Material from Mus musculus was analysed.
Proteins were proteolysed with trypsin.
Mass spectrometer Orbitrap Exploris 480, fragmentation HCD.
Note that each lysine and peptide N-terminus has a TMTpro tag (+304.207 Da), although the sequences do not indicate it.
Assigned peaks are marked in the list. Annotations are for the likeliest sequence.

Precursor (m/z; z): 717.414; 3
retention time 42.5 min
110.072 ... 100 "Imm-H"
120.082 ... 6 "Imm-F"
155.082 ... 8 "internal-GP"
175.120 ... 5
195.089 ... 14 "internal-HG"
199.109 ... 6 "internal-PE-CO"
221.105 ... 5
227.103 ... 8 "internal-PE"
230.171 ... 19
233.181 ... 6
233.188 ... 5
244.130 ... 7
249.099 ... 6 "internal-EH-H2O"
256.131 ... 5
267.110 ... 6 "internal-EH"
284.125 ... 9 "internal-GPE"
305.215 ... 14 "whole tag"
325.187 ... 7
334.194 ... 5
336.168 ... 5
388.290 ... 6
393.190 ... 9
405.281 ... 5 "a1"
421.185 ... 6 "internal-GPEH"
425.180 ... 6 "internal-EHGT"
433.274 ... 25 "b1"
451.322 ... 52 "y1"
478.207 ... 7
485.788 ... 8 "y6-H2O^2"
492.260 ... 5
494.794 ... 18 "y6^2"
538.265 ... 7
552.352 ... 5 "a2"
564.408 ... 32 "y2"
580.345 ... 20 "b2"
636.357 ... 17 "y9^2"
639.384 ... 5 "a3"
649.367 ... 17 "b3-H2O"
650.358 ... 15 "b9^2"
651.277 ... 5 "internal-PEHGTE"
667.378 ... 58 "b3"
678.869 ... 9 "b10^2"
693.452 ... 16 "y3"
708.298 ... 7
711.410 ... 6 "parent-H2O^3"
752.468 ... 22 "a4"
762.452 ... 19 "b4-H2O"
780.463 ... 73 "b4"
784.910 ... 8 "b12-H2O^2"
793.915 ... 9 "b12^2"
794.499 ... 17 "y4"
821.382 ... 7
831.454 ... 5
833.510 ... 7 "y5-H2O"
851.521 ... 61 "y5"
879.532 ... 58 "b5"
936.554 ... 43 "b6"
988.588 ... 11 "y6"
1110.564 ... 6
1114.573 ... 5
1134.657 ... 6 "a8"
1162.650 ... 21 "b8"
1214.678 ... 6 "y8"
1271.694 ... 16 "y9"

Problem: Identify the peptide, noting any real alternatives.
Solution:
1) QFSLVGPEHGTEIK: 99%

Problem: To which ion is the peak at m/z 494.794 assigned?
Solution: The m/z 494.794 peak is y6^2, meaning the last 6 residues (HGTEIK), charge 2+.

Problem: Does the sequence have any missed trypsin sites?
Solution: No.

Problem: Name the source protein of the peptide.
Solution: Interferon-induced very large GTPase 1 (Gvin1, Q80SU7), residues 216 to 229.

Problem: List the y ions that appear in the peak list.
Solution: y1, y2, y3, y4, y5, y6, y8 and y9.